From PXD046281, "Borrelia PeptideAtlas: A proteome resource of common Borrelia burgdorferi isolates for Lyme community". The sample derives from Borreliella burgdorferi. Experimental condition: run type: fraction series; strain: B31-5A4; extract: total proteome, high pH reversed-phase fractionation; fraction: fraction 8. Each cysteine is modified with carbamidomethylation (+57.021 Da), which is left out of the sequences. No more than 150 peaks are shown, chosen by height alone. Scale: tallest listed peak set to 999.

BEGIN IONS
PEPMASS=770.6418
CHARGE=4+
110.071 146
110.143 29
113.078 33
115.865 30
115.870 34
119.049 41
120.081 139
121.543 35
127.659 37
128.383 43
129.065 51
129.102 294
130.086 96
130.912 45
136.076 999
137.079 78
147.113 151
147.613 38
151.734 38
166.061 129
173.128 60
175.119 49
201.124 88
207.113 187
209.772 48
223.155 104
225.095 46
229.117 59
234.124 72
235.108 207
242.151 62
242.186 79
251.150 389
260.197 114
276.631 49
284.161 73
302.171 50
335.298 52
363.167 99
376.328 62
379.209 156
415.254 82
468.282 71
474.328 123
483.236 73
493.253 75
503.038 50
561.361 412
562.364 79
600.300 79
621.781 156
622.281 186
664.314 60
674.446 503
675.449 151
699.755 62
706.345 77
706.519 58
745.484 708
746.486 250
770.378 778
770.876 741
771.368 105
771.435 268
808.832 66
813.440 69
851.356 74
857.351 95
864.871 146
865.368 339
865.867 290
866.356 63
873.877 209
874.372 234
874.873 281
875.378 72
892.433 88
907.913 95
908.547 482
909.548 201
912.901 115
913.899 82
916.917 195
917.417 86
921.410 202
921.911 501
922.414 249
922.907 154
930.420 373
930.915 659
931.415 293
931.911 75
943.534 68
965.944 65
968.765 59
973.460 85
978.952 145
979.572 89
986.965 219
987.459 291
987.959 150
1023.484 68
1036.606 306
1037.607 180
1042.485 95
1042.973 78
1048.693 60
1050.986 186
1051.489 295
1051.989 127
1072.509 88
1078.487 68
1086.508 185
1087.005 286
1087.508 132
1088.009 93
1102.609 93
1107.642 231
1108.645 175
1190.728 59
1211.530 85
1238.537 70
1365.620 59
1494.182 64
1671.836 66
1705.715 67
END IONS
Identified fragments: 147.11 -> y1 | 260.20 -> y2 | 474.33 -> y4 | 561.36 -> y5 | 674.45 -> y6 | 745.48 -> y7 | 908.55 -> y8 | 1036.61 -> y10 | 1107.64 -> y11 | 251.15 -> b2 | 379.21 -> b3 | 493.25 -> b4 | 664.31 -> b6 | 892.43 -> b8 | 873.88 -> b16++ | 930.42 -> b17++ | 986.97 -> b18++ | 1050.99 -> b20++ | 1086.51 -> b21++ | 129.10 -> y1-H2O | 130.09 -> y1-NH3 | 242.19 -> y2-H2O | 864.87 -> b16-H2O++ | 865.37 -> b16-NH3++ | 921.41 -> b17-H2O++ | 921.91 -> b17-NH3++ | 1042.49 -> b20-NH3++ | 223.16 -> a2 | 129.07 -> int(AG) | 173.13 -> int(SL-CO) | 201.12 -> int(SL) | 207.11 -> int(AY-CO) | 229.12 -> int(LD) | 235.11 -> int(AY) | 242.15 -> int(LAG) | 284.16 -> int(IST-H2O) | 302.17 -> int(IST) | 363.17 -> int(AGAY) | 415.25 -> int(ISTL) | 110.07 -> imm(H) | 136.08 -> imm(Y) | 137.08 -> imm(Y) iso1 | 562.36 -> y5 iso1 | 675.45 -> y6 iso1 | 746.49 -> y7 iso1 | 865.87 -> b16-NH3++ iso1 | 866.36 -> b16-NH3++ iso2 | 874.37 -> b16++ iso1 | 874.87 -> b16++ iso2 | 875.38 -> b16++ iso3 | 909.55 -> y8 iso1 | 922.41 -> b17-NH3++ iso1 | 922.91 -> b17-NH3++ iso2 | 930.92 -> b17++ iso1 | 931.42 -> b17++ iso2 | 931.91 -> b17++ iso3 | 987.46 -> b18++ iso1 | 987.96 -> b18++ iso2 | 1037.61 -> y10 iso1 | 1042.97 -> b20-NH3++ iso1 | 1051.49 -> b20++ iso1 | 1051.99 -> b20++ iso2 | 1087.01 -> b21++ iso1 | 1087.51 -> b21++ iso2 | 1088.01 -> b21++ iso3 | 1108.65 -> y11 iso1
Rank 1: IHQNNGLDTENNHN[+0.9840]GSLLAGAYAISTLIK - leaning; or IHQNNGLDTEN[+0.9840]NHNGSLLAGAYAISTLIK - doubtful; or IHQNNGLDTENN[+0.9840]HNGSLLAGAYAISTLIK - doubtful
Measured neutral mass: 3078.538 Da